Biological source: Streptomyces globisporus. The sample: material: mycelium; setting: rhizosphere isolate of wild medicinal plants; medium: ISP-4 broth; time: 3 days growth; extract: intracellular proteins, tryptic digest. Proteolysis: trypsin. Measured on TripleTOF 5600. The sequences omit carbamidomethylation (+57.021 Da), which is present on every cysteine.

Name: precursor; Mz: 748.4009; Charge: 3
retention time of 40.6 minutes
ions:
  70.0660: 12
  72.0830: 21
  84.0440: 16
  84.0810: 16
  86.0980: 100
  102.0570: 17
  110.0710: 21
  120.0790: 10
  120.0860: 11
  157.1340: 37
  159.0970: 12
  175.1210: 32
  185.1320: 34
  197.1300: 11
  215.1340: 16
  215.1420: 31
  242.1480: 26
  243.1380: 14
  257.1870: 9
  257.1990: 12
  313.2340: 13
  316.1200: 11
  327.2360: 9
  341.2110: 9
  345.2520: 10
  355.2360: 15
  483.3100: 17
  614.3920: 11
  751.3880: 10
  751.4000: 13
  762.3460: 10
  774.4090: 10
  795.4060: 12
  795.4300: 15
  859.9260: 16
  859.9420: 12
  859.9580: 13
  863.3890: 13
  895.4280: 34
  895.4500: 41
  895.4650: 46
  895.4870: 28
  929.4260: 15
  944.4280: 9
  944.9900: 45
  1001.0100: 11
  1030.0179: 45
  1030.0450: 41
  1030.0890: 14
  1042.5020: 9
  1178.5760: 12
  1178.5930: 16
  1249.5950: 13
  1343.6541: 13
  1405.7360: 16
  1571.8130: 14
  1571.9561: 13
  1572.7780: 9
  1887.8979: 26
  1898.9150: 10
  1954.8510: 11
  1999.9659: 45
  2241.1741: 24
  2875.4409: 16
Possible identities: {"ALGLVAEALRAPAFTESEIER": "fairly high, 90%"}
Mods: none | Error: -6.6 ppm | Taxon: Streptomyces globisporus | Order not shown by the fragments: A1-L2, A8-R10, P12-E20
Interpreted peaks:
y1	175.1210
y10	1178.5760
y11	1249.5950
y14++	795.4060
y15++	859.9420
y16++	895.4650
y17++	944.9900
y19++	1030.0450
b2	185.1320
b3	242.1480
b4	355.2360
y13-NH3++	751.3880
y14-H2O	1571.8130
y14-NH3	1572.7780
a2	157.1340
imm P	70.0660
imm V	72.0830
imm E-H2O	84.0440
imm L/I	86.0980
imm F	120.0790